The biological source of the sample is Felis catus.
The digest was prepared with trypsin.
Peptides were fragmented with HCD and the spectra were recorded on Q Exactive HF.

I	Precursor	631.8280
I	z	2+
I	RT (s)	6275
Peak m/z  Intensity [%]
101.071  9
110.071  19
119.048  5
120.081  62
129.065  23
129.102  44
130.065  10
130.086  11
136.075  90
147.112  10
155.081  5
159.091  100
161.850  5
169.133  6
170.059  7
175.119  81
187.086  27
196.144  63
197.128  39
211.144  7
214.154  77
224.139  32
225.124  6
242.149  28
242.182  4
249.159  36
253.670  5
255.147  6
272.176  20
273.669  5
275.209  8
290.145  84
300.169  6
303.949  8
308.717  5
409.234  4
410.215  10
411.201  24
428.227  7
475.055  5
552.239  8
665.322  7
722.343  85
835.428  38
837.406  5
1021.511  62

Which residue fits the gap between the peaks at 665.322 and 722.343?
For a gap of 57.021, the match is glycine (G), with residue mass 57.021.

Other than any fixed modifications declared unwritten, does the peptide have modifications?
No modification to report.

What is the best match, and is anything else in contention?
QIWLGLFDDR
Confidence in the match: confident, 99%

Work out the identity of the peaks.
101.071 is a_1, 120.081 is imm(F), 159.091 is imm(W), 175.119 is y_1, 214.154 is a_2, 224.139 is b_2-H2O, 225.124 is b_2-NH3, 242.149 is b_2, 272.176 is internal-IW-CO, 290.145 is y_2, 300.169 is internal-IW, 410.215 is b_3-H2O, 411.201 is b_3-NH3, 428.227 is b_3, 552.239 is y_4, 665.322 is y_5, 722.343 is y_6, 835.428 is y_7, 1021.511 is y_8

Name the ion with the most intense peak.
The peak at m/z 159.091 is the ion imm(W), which here means the immonium ion of tryptophan.

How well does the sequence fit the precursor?
Theoretical m/z 631.8300; mass error -3.2 ppm.